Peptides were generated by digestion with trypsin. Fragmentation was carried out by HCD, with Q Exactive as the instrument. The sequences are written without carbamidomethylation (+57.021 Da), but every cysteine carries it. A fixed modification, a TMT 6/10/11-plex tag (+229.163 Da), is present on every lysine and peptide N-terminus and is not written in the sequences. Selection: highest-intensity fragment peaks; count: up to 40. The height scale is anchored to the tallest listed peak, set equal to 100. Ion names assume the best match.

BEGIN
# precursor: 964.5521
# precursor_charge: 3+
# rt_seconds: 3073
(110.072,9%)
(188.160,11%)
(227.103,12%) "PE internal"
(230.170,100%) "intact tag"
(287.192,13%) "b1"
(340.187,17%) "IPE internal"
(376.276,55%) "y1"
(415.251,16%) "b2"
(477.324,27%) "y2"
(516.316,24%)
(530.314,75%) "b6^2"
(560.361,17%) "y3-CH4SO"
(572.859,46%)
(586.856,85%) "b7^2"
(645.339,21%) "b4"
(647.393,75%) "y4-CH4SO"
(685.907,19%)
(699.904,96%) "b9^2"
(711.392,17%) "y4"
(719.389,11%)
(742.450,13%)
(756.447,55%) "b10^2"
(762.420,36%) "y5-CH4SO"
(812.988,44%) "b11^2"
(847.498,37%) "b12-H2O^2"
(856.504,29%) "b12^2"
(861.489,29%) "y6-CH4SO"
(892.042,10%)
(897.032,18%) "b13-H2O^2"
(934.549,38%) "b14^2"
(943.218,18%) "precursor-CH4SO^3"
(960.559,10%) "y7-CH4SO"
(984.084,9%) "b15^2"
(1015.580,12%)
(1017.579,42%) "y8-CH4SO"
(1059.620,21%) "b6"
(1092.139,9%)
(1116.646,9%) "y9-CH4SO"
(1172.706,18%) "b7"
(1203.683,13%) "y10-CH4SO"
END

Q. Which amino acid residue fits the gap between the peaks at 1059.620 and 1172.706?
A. The difference is 113.086, which corresponds to leucine or isoleucine (L/I), residue mass 113.084.

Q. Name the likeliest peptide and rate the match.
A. GQTEGKIPELLSVGVVDSM(+15.99)TK - 99%

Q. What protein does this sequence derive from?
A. Leukocyte elastase inhibitor A (Serpinb1a, Q9D154), residues 138 to 158.

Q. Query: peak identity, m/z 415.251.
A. Peak m/z 415.251 -> b2: the first 2 residues (GQ), charge 1+.